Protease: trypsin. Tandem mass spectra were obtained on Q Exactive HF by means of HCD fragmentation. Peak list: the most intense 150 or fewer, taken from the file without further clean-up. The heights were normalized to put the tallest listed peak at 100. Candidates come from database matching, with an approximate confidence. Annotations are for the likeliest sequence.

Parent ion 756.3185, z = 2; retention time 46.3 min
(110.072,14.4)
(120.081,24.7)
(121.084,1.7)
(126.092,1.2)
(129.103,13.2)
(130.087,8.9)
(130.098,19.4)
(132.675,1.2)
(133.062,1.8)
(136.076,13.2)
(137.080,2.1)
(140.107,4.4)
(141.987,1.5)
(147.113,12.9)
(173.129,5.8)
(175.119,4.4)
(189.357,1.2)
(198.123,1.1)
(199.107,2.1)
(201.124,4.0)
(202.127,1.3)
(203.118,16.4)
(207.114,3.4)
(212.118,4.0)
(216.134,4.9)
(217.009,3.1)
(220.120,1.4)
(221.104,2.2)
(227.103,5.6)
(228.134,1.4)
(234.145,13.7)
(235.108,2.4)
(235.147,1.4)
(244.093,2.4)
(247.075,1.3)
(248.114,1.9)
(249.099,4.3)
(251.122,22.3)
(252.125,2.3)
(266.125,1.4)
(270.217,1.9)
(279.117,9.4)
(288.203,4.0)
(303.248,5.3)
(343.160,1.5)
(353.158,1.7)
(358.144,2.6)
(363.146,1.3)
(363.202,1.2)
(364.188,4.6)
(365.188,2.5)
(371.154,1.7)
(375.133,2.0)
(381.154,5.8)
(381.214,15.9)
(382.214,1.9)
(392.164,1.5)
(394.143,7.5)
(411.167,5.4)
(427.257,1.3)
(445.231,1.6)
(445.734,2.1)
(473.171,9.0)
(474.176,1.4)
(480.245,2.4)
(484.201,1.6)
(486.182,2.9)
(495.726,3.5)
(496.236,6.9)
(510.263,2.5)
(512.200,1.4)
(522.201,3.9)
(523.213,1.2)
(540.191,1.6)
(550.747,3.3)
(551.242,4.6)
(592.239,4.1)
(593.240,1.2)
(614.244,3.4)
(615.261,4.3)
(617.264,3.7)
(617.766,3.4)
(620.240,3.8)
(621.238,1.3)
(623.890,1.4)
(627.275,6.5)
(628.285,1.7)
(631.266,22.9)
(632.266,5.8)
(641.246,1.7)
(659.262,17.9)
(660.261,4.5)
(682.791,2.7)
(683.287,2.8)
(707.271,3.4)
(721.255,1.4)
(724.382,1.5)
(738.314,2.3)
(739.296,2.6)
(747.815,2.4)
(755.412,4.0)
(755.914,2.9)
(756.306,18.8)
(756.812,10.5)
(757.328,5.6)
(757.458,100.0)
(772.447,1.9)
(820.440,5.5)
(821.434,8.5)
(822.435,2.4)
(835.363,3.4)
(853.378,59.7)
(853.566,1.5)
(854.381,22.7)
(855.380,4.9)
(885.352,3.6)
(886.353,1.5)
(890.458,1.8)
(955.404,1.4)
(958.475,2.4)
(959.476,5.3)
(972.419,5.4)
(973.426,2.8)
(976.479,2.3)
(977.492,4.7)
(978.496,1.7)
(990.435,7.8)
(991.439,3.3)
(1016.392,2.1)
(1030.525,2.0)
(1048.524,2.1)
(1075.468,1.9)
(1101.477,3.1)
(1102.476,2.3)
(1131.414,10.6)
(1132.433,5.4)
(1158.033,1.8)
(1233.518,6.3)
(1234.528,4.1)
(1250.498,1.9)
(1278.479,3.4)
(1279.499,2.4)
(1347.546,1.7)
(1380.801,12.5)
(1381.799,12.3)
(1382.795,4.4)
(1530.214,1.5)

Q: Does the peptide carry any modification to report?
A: No, none.

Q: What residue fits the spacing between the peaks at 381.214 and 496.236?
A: Subtraction gives 115.022, which matches the residue mass of aspartate (D) (115.027).

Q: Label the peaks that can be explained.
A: 147.113 (y1), 234.145 (y2), 381.214 (y3), 496.236 (y4), 627.275 (y5), 853.378 (y7), 990.435 (y8), 495.726 (y8++), 1233.518 (y10), 617.264 (y10++), 682.791 (y11++), 279.117 (b2), 394.143 (b3), 522.201 (b4), 659.262 (b5), 885.352 (b7), 1016.392 (b8), 1131.414 (b9), 1278.479 (b10), 129.103 (y1-H2O), 130.087 (y1-NH3), 216.134 (y2-H2O), 363.202 (y3-H2O), 364.188 (y3-NH3), 835.363 (y7-H2O), 972.419 (y8-H2O), 1101.477 (y9-NH3), 550.747 (y9-H2O++), 551.242 (y9-NH3++), 1347.546 (y11-NH3), 641.246 (b5-H2O), 738.314 (b6-H2O), 739.296 (b6-NH3), 251.122 (a2), 631.266 (a5), 1250.498 (a10), 747.815 (parent-NH3++), 199.107 (int(PE-CO)), 207.114 (int(FS-CO)), 227.103 (int(PE)), 235.108 (int(FS)), 244.093 (int(DQ)), 247.075 (int(MD)), 266.125 (int(QH)), 358.144 (int(PEM)), 375.133 (int(MDQ)), 381.154 (int(DQH)), 473.171 (int(PEMD)), 620.240 (int(PEMDF)), 707.271 (int(PEMDFS)), 110.072 (immonium H), 120.081 (immonium F), 121.084 (immonium F isotope), 235.147 (y2 isotope), 252.125 (a2 isotope), 365.188 (y3-NH3 isotope), 382.214 (y3 isotope), 474.176 (int(PEMD) isotope), 617.766 (y10++ isotope), 621.238 (int(PEMDF) isotope), 632.266 (a5 isotope), 660.261 (b5 isotope), 683.287 (y11++ isotope), 854.381 (y7 isotope), 855.380 (y7 2nd isotope), 886.353 (b7 isotope), 973.426 (y8-H2O isotope), 991.439 (y8 isotope), 1102.476 (y9-NH3 isotope), 1234.528 (y10 isotope)

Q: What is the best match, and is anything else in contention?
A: FMDQHPEMDFSK 0.99

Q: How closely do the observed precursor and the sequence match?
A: Computed m/z 756.3183, giving +0.2 ppm error.